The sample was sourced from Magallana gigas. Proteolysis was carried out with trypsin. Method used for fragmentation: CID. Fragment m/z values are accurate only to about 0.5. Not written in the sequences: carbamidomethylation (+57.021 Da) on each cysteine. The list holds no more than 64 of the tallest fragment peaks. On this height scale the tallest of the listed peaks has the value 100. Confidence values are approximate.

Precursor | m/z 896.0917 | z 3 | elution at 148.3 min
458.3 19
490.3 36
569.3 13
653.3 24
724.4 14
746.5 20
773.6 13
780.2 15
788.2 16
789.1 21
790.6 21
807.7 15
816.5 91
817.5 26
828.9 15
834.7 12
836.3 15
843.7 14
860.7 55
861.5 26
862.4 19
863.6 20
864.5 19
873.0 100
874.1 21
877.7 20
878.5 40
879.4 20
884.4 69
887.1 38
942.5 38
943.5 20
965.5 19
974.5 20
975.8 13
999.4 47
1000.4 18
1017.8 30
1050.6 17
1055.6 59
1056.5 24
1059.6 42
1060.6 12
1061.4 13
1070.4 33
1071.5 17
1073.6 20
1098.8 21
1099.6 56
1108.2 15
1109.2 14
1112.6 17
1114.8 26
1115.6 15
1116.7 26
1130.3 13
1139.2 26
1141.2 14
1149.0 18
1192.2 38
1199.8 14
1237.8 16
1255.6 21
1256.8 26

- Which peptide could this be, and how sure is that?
  VIEINPYLLGTM(+15.99)AGGAADCAYWER (prob. 99%)

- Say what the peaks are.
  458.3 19 unknown
490.3 36 y3+
569.3 13 b5+
653.3 24 y4+
724.4 14 y5+
746.5 20 unknown
773.6 13 b15++
780.2 15 unknown
788.2 16 y14++
789.1 21 unknown
790.6 21 unknown
807.7 15 unknown
816.5 91 y15++
817.5 26 unknown
828.9 15 unknown
834.7 12 unknown
836.3 15 unknown
843.7 14 unknown
860.7 55 unknown
861.5 26 unknown
862.4 19 unknown
863.6 20 unknown
864.5 19 unknown
873.0 100 y16++
874.1 21 unknown
877.7 20 unknown
878.5 40 unknown
879.4 20 unknown
884.4 69 y6+
887.1 38 unknown
942.5 38 b8+
943.5 20 b8+ iso1
965.5 19 unknown
974.5 20 unknown
975.8 13 unknown
999.4 47 y7+
1000.4 18 y7+ iso1
1017.8 30 b20++
1050.6 17 unknown
1055.6 59 b9+
1056.5 24 b9+ iso1
1059.6 42 y19++
1060.6 12 unknown
1061.4 13 unknown
1070.4 33 y8+
1071.5 17 y8+ iso1
1073.6 20 unknown
1098.8 21 unknown
1099.6 56 unknown
1108.2 15 unknown
1109.2 14 unknown
1112.6 17 b10+
1114.8 26 unknown
1115.6 15 unknown
1116.7 26 y20++
1130.3 13 unknown
1139.2 26 unknown
1141.2 14 unknown
1149.0 18 unknown
1192.2 38 b22++
1199.8 14 unknown
1237.8 16 y22++
1255.6 21 y11+
1256.8 26 b23++